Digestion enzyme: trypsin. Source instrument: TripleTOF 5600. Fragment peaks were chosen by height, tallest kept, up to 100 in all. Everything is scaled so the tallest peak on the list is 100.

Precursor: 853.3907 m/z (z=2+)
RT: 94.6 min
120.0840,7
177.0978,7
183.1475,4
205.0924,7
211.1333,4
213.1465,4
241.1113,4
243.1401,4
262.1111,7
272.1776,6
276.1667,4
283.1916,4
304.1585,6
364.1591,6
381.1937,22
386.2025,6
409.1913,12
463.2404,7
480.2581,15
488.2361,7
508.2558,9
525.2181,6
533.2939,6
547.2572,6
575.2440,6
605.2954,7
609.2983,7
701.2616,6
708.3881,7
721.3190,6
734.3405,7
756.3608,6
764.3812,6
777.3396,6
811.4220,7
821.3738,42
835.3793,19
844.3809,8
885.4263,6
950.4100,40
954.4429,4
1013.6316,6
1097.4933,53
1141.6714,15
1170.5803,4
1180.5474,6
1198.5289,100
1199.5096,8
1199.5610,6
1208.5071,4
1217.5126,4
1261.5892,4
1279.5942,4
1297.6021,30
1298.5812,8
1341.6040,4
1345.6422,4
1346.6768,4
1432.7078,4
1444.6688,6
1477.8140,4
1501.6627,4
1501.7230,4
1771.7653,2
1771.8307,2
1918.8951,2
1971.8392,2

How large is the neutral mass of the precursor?
Neutral mass = 2 × (m/z − 1.00728) = 1704.767 Da.

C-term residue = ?
Arginine (R).

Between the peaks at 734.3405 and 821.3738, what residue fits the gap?
Gap 87.0333: serine (S), residue mass 87.0320.

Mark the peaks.
304.1585 y2 | 605.2954 y5 | 734.3405 y6 | 821.3738 y7 | 950.4100 y8 | 1097.4933 y9 | 1198.5289 y10 | 1297.6021 y11 | 1444.6688 y12 | 1501.6627 y13 | 409.1913 b4 | 508.2558 b5 | 609.2983 b6 | 756.3608 b7 | 885.4263 b8 | 386.2025 y3-NH3 | 1279.5942 y11-H2O | 954.4429 b9-H2O | 381.1937 a4 | 844.3809 precursor-H2O++ | 120.0840 imm(F)

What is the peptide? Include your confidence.
GFGFVTFESEDSVER - firm

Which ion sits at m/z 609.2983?
For m/z 609.2983, the assignment is b6: the first 6 residues (GFGFVT), charge 1+.

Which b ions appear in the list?
b4, b5, b6, b7 and b8.

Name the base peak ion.
The ion at m/z 1198.5289 is y10, corresponding to the last 10 residues (TFESEDSVER), charge 1+.